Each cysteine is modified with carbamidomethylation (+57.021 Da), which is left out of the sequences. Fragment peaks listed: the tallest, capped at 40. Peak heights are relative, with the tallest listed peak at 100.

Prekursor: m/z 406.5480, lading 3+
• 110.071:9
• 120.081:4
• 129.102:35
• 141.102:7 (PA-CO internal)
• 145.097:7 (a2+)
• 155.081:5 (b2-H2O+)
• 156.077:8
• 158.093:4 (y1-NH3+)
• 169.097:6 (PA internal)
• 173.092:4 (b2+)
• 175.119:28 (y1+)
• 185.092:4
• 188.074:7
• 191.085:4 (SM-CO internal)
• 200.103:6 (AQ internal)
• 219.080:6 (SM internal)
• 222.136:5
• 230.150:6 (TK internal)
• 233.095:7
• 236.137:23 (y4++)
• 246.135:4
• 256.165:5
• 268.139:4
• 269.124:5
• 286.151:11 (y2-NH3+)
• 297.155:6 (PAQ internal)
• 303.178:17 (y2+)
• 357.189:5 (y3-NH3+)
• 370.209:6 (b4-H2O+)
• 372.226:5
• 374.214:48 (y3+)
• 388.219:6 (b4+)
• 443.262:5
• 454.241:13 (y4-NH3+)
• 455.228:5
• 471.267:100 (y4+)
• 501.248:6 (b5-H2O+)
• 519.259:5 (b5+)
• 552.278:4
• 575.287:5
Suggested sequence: ATKSMLDPAQR - 99%
Formula: C50H88N16O17S
Calculated monoisotopic mass: 1216.6234 Da
Explained intensity: 73%
Bond coverage: 7 of 10
Precursor neutral mass: 1216.622 Da

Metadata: The sample: run type: standard. Fragment ions were generated by HCD. Sample: chemically synthesised peptides.